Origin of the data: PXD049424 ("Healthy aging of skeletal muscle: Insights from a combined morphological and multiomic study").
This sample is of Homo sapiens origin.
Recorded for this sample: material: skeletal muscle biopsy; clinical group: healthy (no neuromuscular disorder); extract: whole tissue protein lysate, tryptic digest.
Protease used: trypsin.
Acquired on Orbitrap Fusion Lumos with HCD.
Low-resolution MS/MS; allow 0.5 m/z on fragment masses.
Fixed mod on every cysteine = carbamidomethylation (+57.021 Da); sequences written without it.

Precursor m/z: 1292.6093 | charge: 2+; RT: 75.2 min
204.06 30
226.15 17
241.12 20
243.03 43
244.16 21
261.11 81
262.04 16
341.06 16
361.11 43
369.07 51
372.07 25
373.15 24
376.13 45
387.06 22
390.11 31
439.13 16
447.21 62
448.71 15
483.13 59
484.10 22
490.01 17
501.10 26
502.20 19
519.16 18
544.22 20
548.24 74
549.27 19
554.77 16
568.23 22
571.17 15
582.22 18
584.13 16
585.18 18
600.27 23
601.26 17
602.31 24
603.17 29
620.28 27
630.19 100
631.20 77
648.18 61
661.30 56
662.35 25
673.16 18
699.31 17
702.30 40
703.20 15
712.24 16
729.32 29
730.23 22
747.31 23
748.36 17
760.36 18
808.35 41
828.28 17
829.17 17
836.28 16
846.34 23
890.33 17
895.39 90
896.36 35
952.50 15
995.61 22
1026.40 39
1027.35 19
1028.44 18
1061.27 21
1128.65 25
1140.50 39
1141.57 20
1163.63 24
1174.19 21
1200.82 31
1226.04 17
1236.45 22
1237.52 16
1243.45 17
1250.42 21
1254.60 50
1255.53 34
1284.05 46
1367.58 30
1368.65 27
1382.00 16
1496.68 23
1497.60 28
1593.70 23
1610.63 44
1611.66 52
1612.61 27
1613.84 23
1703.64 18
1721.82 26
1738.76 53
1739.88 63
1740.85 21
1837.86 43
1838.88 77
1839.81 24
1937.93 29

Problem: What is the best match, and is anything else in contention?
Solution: EEQNFVVQNEINNMSFLTADNK (near certain, 99%)

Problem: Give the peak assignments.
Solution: b2-H2O (241.12) | y2-H2O (243.03) | y2 (261.11) | b3-H2O (369.07) | y3 (376.13) | b3 (387.06) | y4 (447.21) | b4-H2O (483.13) | b4 (501.10) | y5 (548.24) | y5 M+1 (549.27) | a5 (620.28) | b5-H2O (630.19) | b5 (648.18) | y6 (661.30) | y6 M+1 (662.35) | b6-H2O (729.32) | b6 (747.31) | y7 (808.35) | b7-H2O (828.28) | b7 (846.34) | y8 (895.39) | y8 M+1 (896.36) | y9 (1026.40) | y9 M+1 (1027.35) | y10 (1140.50) | y10 M+1 (1141.57) | y20++ (1163.63) | y11 (1254.60) | y11 M+1 (1255.53) | y12 (1367.58) | y12 M+1 (1368.65) | y13 (1496.68) | y14-NH3 (1593.70) | y14 (1610.63) | y14 M+1 (1611.66) | y15 (1738.76) | y15 M+1 (1739.88) | y16 (1837.86)